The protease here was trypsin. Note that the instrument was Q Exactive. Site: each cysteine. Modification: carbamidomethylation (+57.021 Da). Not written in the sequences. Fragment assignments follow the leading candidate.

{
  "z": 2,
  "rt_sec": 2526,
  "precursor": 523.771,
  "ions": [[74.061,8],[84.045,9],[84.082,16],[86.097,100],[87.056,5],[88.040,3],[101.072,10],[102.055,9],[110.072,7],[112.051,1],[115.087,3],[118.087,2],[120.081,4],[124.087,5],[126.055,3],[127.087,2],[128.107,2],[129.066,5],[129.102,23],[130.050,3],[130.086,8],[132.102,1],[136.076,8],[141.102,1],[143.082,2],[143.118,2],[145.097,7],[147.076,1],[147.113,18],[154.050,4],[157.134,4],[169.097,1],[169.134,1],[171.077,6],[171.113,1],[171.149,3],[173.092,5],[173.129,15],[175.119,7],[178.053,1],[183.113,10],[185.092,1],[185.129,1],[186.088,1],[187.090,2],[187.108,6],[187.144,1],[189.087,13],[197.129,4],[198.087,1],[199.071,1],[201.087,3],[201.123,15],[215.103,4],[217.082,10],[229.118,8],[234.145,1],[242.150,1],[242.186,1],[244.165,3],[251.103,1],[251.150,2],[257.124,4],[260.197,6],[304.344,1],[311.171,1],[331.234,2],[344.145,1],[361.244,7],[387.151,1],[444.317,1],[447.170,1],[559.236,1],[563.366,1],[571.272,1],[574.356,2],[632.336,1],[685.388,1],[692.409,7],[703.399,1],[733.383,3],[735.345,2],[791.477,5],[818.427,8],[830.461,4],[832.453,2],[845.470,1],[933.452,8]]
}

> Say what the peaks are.
y1 +K: 147.113
y2 +L: 260.197
y3 +T: 361.244
y5 +NV: 574.356
y6 +E: 703.399
y7 +D: 818.427
y8 +D: 933.452
b2 +LD: 229.118
b3 +D: 344.145
y1-H2O: 129.102
y1-NH3: 130.086
y2-H2O: 242.186
y6-H2O: 685.388
a2: 201.123
imm(T): 74.061
imm(E-H2O): 84.045
imm(K-NH3): 84.082
imm(L/I): 86.097
imm(N): 87.056
imm(D): 88.040
imm(E): 102.055

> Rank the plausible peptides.
LDDENVTLK, 0.99

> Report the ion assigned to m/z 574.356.
What appears at m/z 574.356 is y5, namely the last 5 residues (NVTLK), charge 1+.

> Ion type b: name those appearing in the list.
b2 and b3.

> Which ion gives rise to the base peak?
Assignment for m/z 86.097: imm(L/I), i.e. the immonium ion of leucine or isoleucine.